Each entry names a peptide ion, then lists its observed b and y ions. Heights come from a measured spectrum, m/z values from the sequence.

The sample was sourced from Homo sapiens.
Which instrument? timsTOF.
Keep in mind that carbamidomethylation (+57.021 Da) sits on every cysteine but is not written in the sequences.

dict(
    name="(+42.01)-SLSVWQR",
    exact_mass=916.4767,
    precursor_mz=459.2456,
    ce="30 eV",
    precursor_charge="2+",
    peak_mz=np.array([243.134, 330.166, 429.234, 588.325, 615.314, 675.357, 788.441]),
    ab=np.array([35, 32, 55, 58, 25, 100, 30]),
    assignment=["b2", "b3", "b4", "y4", "b5", "y5", "y6"]
)

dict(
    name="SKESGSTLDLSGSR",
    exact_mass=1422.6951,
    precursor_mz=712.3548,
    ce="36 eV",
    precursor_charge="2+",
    peak_mz=np.array([406.204, 432.209, 519.289, 634.315, 677.310, 747.400, 848.447, 935.479, 1105.537]),
    ab=np.array([52, 67, 80, 83, 77, 87, 88, 100, 80]),
    assignment=["y4", "b4", "y5", "y6", "b7", "y7", "y8", "y9", "b11"]
)

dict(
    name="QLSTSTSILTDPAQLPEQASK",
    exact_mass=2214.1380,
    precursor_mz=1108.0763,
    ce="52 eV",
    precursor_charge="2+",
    peak_mz=np.array([305.182, 329.182, 659.336, 705.341, 772.420, 818.425, 900.479, 931.509, 1068.568, 1147.584, 1284.643, 1597.843]),
    ab=np.array([100, 55, 76, 66, 60, 89, 80, 44, 69, 63, 48, 42]),
    assignment=["y3", "b3", "y6", "b7", "y7", "b8", "y8", "b9", "y10", "b11", "y12", "y15"]
)

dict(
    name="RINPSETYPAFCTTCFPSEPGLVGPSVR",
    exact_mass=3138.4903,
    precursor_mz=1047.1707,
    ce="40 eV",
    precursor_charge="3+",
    peak_mz=np.array([384.235, 458.272, 515.294, 568.320, 597.828, 614.362, 671.362, 697.363, 718.835, 751.377, 769.359, 798.410, 801.901, 819.883, 881.520, 899.898, 961.474, 973.432, 1005.974, 1010.563, 1090.019, 1129.996, 1194.648, 1341.716]),
    ab=np.array([65, 54, 53, 50, 44, 28, 86, 29, 21, 71, 100, 42, 57, 56, 47, 7, 41, 89, 65, 55, 25, 29, 37, 8]),
    assignment=["b3", "y4", "y5", "b5", "y12(2+)", "y6", "y13(2+)", "b6", "b12(2+)", "y14(2+)", "b13(2+)", "b7", "y15(2+)", "b14(2+)", "y9", "b15(2+)", "b8", "b16(2+)", "y18(2+)", "y10", "y20(2+)", "b19(2+)", "y12", "y13"]
)

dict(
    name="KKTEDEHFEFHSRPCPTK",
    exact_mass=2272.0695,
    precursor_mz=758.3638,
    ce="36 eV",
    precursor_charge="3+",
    peak_mz=np.array([257.197, 345.213, 358.245, 487.287, 565.282, 602.297, 602.314, 646.301, 703.338, 714.831, 758.347, 758.398, 771.867, 836.388, 845.430, 893.902, 982.489, 1008.947, 1072.995, 1258.600]),
    ab=np.array([26, 32, 39, 42, 58, 34, 30, 13, 62, 62, 100, 7, 14, 77, 21, 49, 46, 39, 31, 18]),
    assignment=["b2", "y3", "b3", "b4", "y9(2+)", "y5", "b5", "b10(2+)", "y11(2+)", "b11(2+)", "b12(2+)", "y6", "y12(2+)", "y13(2+)", "y7", "y14(2+)", "y8", "y16(2+)", "y17(2+)", "y10"]
)

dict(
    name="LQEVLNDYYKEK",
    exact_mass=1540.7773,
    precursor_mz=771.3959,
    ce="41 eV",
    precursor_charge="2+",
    peak_mz=np.array([242.150, 371.193, 404.250, 470.261, 567.314, 730.377, 845.404, 959.447, 1072.531, 1171.599]),
    ab=np.array([23, 100, 36, 37, 34, 16, 5, 40, 47, 25]),
    assignment=["b2", "b3", "y3", "b4", "y4", "y5", "y6", "y7", "y8", "y9"]
)

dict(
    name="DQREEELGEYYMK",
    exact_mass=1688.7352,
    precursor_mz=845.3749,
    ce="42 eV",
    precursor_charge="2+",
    peak_mz=np.array([400.194, 441.217, 529.237, 604.280, 658.279, 733.323, 787.322, 790.344, 900.406, 903.428, 957.427, 1086.470, 1161.513, 1249.533, 1290.556, 1412.596]),
    ab=np.array([78, 63, 34, 72, 41, 49, 74, 9, 99, 31, 41, 32, 100, 72, 22, 52]),
    assignment=["b3", "y3", "b4", "y4", "b5", "y5", "b6", "y6", "b7", "y7", "b8", "b9", "y9", "b10", "y10", "b11"]
)

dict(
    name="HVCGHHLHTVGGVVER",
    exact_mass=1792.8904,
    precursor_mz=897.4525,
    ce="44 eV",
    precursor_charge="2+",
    peak_mz=np.array([403.230, 591.246, 728.305, 841.389, 953.516, 1066.600, 1203.659, 1490.743]),
    ab=np.array([100, 78, 56, 68, 49, 61, 27, 11]),
    assignment=["y3", "b5", "b6", "b7", "y9", "y10", "y11", "b14"]
)

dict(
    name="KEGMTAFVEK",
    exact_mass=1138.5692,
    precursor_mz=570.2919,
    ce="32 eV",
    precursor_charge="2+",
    peak_mz=np.array([258.145, 276.155, 375.224, 522.292, 547.254, 593.329, 618.292, 694.377, 765.360, 825.417, 864.428, 882.439, 993.471, 1011.482]),
    ab=np.array([52, 32, 35, 51, 28, 60, 6, 31, 100, 33, 43, 37, 33, 44]),
    assignment=["b2", "y2", "y3", "y4", "b5", "y5", "b6", "y6", "b7", "y7", "b8", "y8", "b9", "y9"]
)

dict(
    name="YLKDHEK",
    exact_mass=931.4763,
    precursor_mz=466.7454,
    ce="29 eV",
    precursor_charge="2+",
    peak_mz=np.array([413.214, 520.277, 528.241, 656.336, 657.336, 769.420, 786.378]),
    ab=np.array([23, 31, 66, 100, 33, 23, 5]),
    assignment=["y3", "b4", "y4", "y5", "b5", "y6", "b6"]
)

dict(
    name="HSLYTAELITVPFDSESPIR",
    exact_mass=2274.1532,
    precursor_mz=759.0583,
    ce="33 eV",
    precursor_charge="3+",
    peak_mz=np.array([337.169, 401.690, 458.232, 472.288, 514.774, 524.259, 565.298, 573.793, 601.330, 673.330, 802.373, 803.389, 915.457, 950.458, 1028.541, 1047.510, 1129.589, 1247.627]),
    ab=np.array([100, 56, 47, 14, 41, 57, 60, 51, 15, 49, 33, 31, 37, 50, 54, 13, 50, 27]),
    assignment=["b6(2+)", "b7(2+)", "b8(2+)", "y4", "b9(2+)", "y9(2+)", "b10(2+)", "y10(2+)", "y5", "b6", "b7", "y7", "b8", "y8", "b9", "y9", "b10", "y11"]
)